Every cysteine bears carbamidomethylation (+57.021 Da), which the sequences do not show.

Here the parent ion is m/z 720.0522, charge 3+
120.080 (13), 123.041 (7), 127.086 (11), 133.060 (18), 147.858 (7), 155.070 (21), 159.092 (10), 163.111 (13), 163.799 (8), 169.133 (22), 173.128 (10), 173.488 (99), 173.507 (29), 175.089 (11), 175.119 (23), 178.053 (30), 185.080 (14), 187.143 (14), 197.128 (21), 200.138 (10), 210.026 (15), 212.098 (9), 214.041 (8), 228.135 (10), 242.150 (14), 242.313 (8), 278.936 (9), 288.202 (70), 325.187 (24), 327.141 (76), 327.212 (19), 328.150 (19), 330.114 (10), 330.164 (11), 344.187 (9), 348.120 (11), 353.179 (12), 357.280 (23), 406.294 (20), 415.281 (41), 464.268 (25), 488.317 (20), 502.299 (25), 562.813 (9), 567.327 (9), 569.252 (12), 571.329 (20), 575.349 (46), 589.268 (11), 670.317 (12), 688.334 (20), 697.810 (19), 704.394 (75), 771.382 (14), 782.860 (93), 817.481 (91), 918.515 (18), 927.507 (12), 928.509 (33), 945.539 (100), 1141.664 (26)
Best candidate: MSELQVTLDPVQLESSLLR - confident
Molecular formula: C93H160N24O32S
Monoisotopic mass: 2157.1351 Da
Share of listed intensity explained: 50%
Order taken from the database: M1-E3, L4-Q5, T7-D9, P10-V11, S16-L17
Matched peaks: 175.12 [y1 +R] | 288.20 [y2 +L] | 488.32 [y4 +SL] | 575.35 [y5 +S] | 704.39 [y6 +E] | 817.48 [y7 +L] | 945.54 [y8 +Q] | 1141.66 [y10 +PV] | 571.33 [y10^2+] | 348.12 [b3 +MSE] | 589.27 [b5 +LQ] | 688.33 [b6 +V] | 344.19 [y6-17^2+] | 927.51 [y8-18] | 928.51 [y8-17] | 464.27 [y8-18^2+] | 562.81 [y10-17^2+] | 330.11 [b3-18] | 670.32 [b6-18] | 771.38 [b7-18] | 169.13 [PV-28 internal] | 197.13 [PV internal] | 200.14 [QV-28 internal] | 228.14 [QV internal] | 242.15 [LQ internal] | 325.19 [PVQ internal] | 330.16 [SEL internal]

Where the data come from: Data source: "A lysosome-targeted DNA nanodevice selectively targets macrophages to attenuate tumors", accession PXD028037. The biological source of the sample is Mus musculus. Proteolysis: trypsin. Setup: Orbitrap Fusion Lumos, HCD.